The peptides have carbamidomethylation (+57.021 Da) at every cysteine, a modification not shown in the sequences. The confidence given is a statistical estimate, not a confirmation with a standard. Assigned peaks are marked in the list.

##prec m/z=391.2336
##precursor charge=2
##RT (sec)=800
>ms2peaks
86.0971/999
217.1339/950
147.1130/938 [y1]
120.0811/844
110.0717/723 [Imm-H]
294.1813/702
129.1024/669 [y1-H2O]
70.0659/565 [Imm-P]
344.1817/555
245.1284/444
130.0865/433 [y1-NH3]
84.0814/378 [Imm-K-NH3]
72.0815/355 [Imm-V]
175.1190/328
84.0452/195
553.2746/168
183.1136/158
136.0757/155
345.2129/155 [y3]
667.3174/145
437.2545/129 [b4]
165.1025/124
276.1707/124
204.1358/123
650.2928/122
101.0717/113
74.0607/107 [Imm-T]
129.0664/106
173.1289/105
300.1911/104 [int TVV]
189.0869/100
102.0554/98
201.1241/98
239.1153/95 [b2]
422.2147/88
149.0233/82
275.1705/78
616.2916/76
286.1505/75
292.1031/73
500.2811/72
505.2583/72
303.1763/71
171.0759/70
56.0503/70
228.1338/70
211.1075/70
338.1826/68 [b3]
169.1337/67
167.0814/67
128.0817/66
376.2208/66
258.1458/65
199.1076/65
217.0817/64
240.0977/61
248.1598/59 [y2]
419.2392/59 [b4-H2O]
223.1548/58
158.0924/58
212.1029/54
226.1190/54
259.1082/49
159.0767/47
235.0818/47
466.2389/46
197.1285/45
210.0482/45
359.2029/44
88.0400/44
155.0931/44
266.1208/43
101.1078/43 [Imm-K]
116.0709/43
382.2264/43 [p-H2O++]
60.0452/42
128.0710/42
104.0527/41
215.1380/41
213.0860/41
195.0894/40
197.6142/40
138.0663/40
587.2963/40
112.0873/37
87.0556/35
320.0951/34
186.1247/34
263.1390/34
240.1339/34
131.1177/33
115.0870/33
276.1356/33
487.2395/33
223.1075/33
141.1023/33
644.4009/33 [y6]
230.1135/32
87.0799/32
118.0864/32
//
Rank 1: HTVVPTK
Chance of being right: 0.98
PTMs: none; Monoisotopic mass: 780.4494 Da; Precursor error: +4.2 ppm; Intensity explained: 34%; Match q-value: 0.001; Taxon: Caenorhabditis elegans; Measured neutral mass: 780.453 Da; Order not fixed by the main ion series: none

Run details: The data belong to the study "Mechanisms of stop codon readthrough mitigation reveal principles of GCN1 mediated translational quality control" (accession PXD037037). Organisms in this study: Caenorhabditis elegans and Homo sapiens. Peptides were produced with trypsin as the protease. Fragmentation: HCD; instrument: Q Exactive HF.